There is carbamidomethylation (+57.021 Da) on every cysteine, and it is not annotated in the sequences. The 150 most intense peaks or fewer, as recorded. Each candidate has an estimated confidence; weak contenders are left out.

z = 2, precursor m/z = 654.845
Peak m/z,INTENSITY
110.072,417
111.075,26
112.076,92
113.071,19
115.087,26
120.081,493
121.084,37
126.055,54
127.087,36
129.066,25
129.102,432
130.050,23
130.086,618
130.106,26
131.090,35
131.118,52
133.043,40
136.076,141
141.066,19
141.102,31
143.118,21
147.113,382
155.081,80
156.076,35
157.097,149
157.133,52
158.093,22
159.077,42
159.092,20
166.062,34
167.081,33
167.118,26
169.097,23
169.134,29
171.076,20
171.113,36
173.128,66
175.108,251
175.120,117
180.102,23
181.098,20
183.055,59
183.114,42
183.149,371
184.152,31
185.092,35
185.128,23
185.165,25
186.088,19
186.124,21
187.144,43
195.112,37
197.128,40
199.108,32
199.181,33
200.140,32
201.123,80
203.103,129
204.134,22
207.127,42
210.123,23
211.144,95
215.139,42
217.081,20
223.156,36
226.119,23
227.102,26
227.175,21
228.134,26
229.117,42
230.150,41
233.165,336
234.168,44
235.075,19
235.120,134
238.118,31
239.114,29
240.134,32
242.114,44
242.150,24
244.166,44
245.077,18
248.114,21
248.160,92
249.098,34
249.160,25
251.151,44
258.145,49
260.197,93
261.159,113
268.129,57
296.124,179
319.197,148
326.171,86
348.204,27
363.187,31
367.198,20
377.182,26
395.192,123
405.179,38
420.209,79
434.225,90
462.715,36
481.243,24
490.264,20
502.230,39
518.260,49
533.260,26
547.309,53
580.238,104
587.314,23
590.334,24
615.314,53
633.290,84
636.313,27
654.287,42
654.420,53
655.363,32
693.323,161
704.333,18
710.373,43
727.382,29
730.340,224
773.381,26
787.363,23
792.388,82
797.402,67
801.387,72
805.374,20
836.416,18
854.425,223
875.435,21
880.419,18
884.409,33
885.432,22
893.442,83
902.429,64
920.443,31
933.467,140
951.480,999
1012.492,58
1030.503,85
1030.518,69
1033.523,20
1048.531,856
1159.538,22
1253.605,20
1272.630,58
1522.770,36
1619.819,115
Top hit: FLPPGSYIDATK [almost certain]
Modified residues: none; Formula: C62H93N13O18; Theoretical neutral mass: 1307.6762 Da; Share of listed intensity explained: 54%; Bond coverage: 10 of 11; Measured neutral mass: 1307.675 Da; Order not fixed by the main ion series: F1-L2
What each peak is:
147.113: y1
248.160: y2
319.197: y3
434.225: y4
547.309: y5
710.373: y6
797.402: y7
854.425: y8
951.480: y9
1048.531: y10
261.159: b2
129.102: y1-H2O
130.086: y1-NH3
230.150: y2-H2O
836.416: y8-H2O
933.467: y9-H2O
1030.518: y10-H2O
233.165: a2
127.087: PG-CO internal
155.081: PG internal
167.118: PP-CO internal
183.149: LP-CO internal
195.112: PP internal
201.123: ID-CO internal
211.144: LP internal
229.117: ID internal
242.114: PGS internal
405.179: PGSY internal
502.230: PPGSY internal
518.260: PGSYI internal
615.314: PPGSYI internal
633.290: PGSYID internal
120.081: imm(F)
136.076: imm(Y)
121.084: imm(F) iso1
130.106: y1-H2O iso1
131.090: y1-NH3 iso1
184.152: LP-CO internal iso1
234.168: a2 iso1

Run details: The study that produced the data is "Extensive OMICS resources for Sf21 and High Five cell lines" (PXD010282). Species listed for the study: Spodoptera frugiperda and Trichoplusia ni. Recorded for this sample: strain: Sf21; material: cells; extract: tryptic peptides, high pH reversed-phase prefractionated; method: MaxQuant Andromeda peak list, HCD FTMS. enzyme=trypsin. Processing: isotope clusters collapsed and converted to charge 1; other peaks left as measured.